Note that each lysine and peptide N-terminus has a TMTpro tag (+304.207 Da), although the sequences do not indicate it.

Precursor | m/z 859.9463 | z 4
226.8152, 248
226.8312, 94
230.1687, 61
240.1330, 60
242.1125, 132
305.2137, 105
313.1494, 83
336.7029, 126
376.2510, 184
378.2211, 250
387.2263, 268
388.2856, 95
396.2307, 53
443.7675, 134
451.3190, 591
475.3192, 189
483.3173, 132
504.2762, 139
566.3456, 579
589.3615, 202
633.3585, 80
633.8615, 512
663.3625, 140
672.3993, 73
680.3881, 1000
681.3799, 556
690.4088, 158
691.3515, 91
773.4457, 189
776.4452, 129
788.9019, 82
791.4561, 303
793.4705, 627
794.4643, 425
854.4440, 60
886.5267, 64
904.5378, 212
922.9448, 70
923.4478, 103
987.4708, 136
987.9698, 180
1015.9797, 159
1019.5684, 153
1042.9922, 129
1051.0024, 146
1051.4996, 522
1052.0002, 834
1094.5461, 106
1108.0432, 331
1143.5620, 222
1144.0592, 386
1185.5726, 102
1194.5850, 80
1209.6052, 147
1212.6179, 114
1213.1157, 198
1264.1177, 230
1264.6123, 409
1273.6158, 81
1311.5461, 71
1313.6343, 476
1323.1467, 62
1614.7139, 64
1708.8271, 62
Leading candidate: AVNTTLN[Deamidated]GGEQWMHEGAIATGTVINDK
Confidence in the match: confident, 99%
Elemental formula: C136[13C]14H240N36[15N]4O49S | Calculated monoisotopic mass: 3435.7590 Da | Intensity explained: 67% | Cleavages seen: 17 of 26 | Order taken from the database: G8-H14, T20-V23
Fragment matches:
226.8152, 248 n/a
226.8312, 94 n/a
230.1687, 61 n/a
240.1330, 60 n/a
242.1125, 132 n/a
305.2137, 105 whole tag
313.1494, 83 n/a
336.7029, 126 n/a
376.2510, 184 b1
378.2211, 250 n/a
387.2263, 268 n/a
388.2856, 95 n/a
396.2307, 53 n/a
443.7675, 134 n/a
451.3190, 591 y1
475.3192, 189 b2
483.3173, 132 n/a
504.2762, 139 n/a
566.3456, 579 y2
589.3615, 202 b3
633.3585, 80 n/a
633.8615, 512 n/a
663.3625, 140 y3-NH3
672.3993, 73 b4-H2O
680.3881, 1000 y3
681.3799, 556 n/a
690.4088, 158 b4
691.3515, 91 n/a
773.4457, 189 b5-H2O
776.4452, 129 y4-NH3
788.9019, 82 n/a
791.4561, 303 b5
793.4705, 627 y4
794.4643, 425 n/a
854.4440, 60 n/a
886.5267, 64 b6-H2O
904.5378, 212 b6
922.9448, 70 b14++
923.4478, 103 b14++ iso1
987.4708, 136 b15++
987.9698, 180 b15++ iso1
1015.9797, 159 b16++
1019.5684, 153 b7
1042.9922, 129 b17-NH3++
1051.0024, 146 n/a
1051.4996, 522 b17++
1052.0002, 834 b17++ iso1
1094.5461, 106 n/a
1108.0432, 331 b18++
1143.5620, 222 b19++
1144.0592, 386 y18-NH3++
1185.5726, 102 b20-NH3++
1194.5850, 80 n/a
1209.6052, 147 y20++
1212.6179, 114 n/a
1213.1157, 198 n/a
1264.1177, 230 b22-H2O++
1264.6123, 409 b22-NH3++
1273.6158, 81 n/a
1311.5461, 71 n/a
1313.6343, 476 b23-H2O++
1323.1467, 62 n/a
1614.7139, 64 n/a
1708.8271, 62 n/a

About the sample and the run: Digestion was done with trypsin. Note that the instrument was Orbitrap Fusion Lumos.